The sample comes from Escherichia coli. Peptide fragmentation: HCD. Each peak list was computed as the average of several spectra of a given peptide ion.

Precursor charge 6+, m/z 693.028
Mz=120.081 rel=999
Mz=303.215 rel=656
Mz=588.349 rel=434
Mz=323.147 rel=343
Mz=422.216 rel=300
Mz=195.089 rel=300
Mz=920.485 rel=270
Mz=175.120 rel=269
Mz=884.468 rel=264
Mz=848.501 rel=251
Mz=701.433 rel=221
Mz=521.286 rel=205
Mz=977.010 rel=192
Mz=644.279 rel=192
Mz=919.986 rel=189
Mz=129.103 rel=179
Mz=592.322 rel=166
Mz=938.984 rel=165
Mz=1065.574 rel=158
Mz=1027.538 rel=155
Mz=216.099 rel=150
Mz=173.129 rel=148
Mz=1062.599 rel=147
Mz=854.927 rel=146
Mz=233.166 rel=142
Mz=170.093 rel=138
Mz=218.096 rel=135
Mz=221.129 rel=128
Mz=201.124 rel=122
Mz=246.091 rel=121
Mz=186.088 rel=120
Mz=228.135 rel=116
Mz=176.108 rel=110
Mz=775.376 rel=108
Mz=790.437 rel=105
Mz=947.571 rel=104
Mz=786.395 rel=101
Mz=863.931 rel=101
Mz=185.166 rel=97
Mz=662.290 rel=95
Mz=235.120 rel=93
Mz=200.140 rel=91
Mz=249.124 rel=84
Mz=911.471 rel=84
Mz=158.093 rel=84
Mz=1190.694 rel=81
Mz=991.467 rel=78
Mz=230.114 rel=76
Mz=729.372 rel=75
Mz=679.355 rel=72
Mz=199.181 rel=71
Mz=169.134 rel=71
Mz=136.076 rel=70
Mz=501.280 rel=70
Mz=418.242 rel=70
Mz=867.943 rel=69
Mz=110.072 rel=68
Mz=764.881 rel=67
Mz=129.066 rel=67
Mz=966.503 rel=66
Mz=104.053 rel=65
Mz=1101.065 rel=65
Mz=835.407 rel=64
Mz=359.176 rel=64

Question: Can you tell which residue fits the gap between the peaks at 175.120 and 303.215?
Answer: The separation is 128.095, consistent with lysine (K) at residue mass 128.095.

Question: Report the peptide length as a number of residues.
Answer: Residues: 38.

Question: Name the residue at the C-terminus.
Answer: Arginine, symbol R.

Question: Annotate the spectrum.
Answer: y1 +R 175.120 | y2 +K 303.215 | y3 +D 418.242 | y5 +GL 588.349 | y6 +L 701.433 | y7 +F 848.501 | y8 +V 947.571 | y9 +D 1062.599 | y10 +K 1190.694 | y13++ +NQF 790.437 | y15++ +GM 884.468 | y16++ +A 919.986 | y18++ +TN 1027.538 | b2 +GH 195.089 | b3 +Q 323.147 | b4 +V 422.216 | b5 +V 521.286 | b6 +A 592.322 | b7 +S 679.355 | b10 +SSL 966.503 | b11 +V 1065.574 | b15++ 764.881 | b17++ +PT 863.931 | b19++ +LL 977.010 | b21++ +FT 1101.065 | y1-NH3 158.093 | b9-H2O 835.407 | b17-H2O++ 854.927 | b18-H2O++ 911.471 | int. AG 129.066 | int. SL-CO 173.129 | int. NA 186.088 | int. QV-CO 200.140 | int. SL 201.124 | int. TN 216.099 | int. MN-CO 218.096 | int. FT-CO 221.129 | int. QV 228.135 | int. PH 235.120 | int. MN 246.091 | int. FT 249.124 | int. PHNDPT 662.290 | M immonium 104.053 | H immonium 110.072 | F immonium 120.081 | y16++ isotope 920.485

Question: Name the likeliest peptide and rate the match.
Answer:
#1 GHQVVASSSLVPHNDPTLLFTNAGMNQFKDVFLGLDKR, probability 99%

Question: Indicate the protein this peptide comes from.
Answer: Alanine--tRNA ligase (alaS, P00957), residues 20 to 57.

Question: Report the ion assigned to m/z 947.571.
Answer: The peak at m/z 947.571 is y8: the last 8 residues (VFLGLDKR), charge 1+.

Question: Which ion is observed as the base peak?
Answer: m/z 120.081 is F immonium: the immonium ion of phenylalanine.